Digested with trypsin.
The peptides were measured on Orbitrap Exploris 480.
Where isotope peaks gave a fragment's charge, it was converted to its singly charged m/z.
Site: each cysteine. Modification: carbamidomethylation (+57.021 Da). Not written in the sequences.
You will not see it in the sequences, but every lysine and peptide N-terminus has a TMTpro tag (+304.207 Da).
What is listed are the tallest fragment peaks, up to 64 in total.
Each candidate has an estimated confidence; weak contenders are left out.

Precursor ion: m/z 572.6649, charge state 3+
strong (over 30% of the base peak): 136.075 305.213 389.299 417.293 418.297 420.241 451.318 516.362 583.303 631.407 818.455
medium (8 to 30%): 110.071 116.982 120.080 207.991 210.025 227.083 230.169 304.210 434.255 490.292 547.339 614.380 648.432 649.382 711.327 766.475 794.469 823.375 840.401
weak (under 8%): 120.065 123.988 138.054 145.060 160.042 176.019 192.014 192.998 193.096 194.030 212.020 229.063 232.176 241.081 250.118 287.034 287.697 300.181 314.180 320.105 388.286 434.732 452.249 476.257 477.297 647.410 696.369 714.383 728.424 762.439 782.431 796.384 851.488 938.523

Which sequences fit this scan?
EIVDGVANYK
Confidence: confident

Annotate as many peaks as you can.
y1 (451.318) | y2 (614.380) | y3 (728.424) | b1 (434.255) | b2 (547.339) | b5 (818.455) | y4-NH3 (782.431) | y6-NH3 (938.523) | imm. Y (136.075) | whole tag (305.213)

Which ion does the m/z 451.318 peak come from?
At m/z 451.318 the ion is y1, which denotes the last residue (K), charge 1+.

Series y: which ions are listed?
y1, y2 and y3.

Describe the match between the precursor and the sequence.
Theoretical m/z = 572.6656, thus error = -1.3 ppm.

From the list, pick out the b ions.
b1, b2 and b5.